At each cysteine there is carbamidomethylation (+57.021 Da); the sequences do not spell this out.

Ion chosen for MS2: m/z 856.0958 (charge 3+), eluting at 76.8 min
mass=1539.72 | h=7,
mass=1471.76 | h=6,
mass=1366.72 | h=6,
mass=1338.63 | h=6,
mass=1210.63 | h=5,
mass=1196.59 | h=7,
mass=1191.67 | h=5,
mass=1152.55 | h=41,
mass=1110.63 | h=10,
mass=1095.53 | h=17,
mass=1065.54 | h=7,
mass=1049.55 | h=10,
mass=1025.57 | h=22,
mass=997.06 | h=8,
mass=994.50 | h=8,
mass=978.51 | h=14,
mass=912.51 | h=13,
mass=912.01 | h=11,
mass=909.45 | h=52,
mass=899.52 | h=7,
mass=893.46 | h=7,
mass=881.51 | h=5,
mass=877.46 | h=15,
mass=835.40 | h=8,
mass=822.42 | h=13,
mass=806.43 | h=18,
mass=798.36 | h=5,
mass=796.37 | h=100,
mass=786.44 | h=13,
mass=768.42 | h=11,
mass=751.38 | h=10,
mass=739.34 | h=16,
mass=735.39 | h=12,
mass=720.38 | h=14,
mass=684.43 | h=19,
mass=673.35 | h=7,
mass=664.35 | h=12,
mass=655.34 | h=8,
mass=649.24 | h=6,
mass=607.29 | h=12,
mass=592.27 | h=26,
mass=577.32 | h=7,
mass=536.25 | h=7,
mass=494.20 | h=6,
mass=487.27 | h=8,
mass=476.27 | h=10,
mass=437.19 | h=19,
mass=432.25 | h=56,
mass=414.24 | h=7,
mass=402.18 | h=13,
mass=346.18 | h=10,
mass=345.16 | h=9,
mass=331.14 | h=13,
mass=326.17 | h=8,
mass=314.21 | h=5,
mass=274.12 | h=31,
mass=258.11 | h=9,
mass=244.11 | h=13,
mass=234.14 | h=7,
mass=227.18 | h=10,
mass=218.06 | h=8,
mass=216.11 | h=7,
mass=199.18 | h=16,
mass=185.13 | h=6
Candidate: LLSAQTTAIQGSGWGWLGFCPTSK
ID confidence: 99%
PTMs: only the fixed ones
Elemental formula: C116H176N30O34S
Monoisotopic mass: 2565.2686 Da
Backbone bonds with an ion: 14 of 23
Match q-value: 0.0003
Protein match: Superoxide dismutase (PSYICH_LOCUS7452, A0A9P0CQ10)
Residues: 128-151
Organism: Psylliodes chrysocephalus
Order not fixed by the main ion series: A4-A8, G11-G13, P21-T22, S23-K24
Ions assigned:
mass=1539.72 | h=7 | ann=y14,
mass=1471.76 | h=6 | ann=b15,
mass=1366.72 | h=6 | ann=none,
mass=1338.63 | h=6 | ann=y11,
mass=1210.63 | h=5 | ann=b13-H2O,
mass=1196.59 | h=7 | ann=none,
mass=1191.67 | h=5 | ann=none,
mass=1152.55 | h=41 | ann=y10,
mass=1110.63 | h=10 | ann=none,
mass=1095.53 | h=17 | ann=y9,
mass=1065.54 | h=7 | ann=none,
mass=1049.55 | h=10 | ann=none,
mass=1025.57 | h=22 | ann=none,
mass=997.06 | h=8 | ann=none,
mass=994.50 | h=8 | ann=none,
mass=978.51 | h=14 | ann=none,
mass=912.51 | h=13 | ann=none,
mass=912.01 | h=11 | ann=none,
mass=909.45 | h=52 | ann=y8,
mass=899.52 | h=7 | ann=b9,
mass=893.46 | h=7 | ann=none,
mass=881.51 | h=5 | ann=b9-H2O,
mass=877.46 | h=15 | ann=none,
mass=835.40 | h=8 | ann=none,
mass=822.42 | h=13 | ann=none,
mass=806.43 | h=18 | ann=none,
mass=798.36 | h=5 | ann=none,
mass=796.37 | h=100 | ann=y7,
mass=786.44 | h=13 | ann=b8,
mass=768.42 | h=11 | ann=b8-H2O,
mass=751.38 | h=10 | ann=none,
mass=739.34 | h=16 | ann=y6,
mass=735.39 | h=12 | ann=none,
mass=720.38 | h=14 | ann=none,
mass=684.43 | h=19 | ann=none,
mass=673.35 | h=7 | ann=none,
mass=664.35 | h=12 | ann=none,
mass=655.34 | h=8 | ann=none,
mass=649.24 | h=6 | ann=none,
mass=607.29 | h=12 | ann=none,
mass=592.27 | h=26 | ann=y5,
mass=577.32 | h=7 | ann=none,
mass=536.25 | h=7 | ann=none,
mass=494.20 | h=6 | ann=none,
mass=487.27 | h=8 | ann=none,
mass=476.27 | h=10 | ann=none,
mass=437.19 | h=19 | ann=none,
mass=432.25 | h=56 | ann=y4,
mass=414.24 | h=7 | ann=y4-H2O,
mass=402.18 | h=13 | ann=none,
mass=346.18 | h=10 | ann=none,
mass=345.16 | h=9 | ann=none,
mass=331.14 | h=13 | ann=int. SGW,
mass=326.17 | h=8 | ann=none,
mass=314.21 | h=5 | ann=b3,
mass=274.12 | h=31 | ann=none,
mass=258.11 | h=9 | ann=none,
mass=244.11 | h=13 | ann=int. GW,
mass=234.14 | h=7 | ann=y2,
mass=227.18 | h=10 | ann=b2,
mass=218.06 | h=8 | ann=none,
mass=216.11 | h=7 | ann=int. GW-CO,
mass=199.18 | h=16 | ann=a2,
mass=185.13 | h=6 | ann=int. AI

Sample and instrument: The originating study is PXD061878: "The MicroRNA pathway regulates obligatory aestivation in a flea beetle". The sample originates from Psylliodes chrysocephalus. Sample conditions: material: whole body, adult females (pool of 4). Protease: trypsin. Tandem mass spectra were obtained on Q Exactive by means of HCD fragmentation.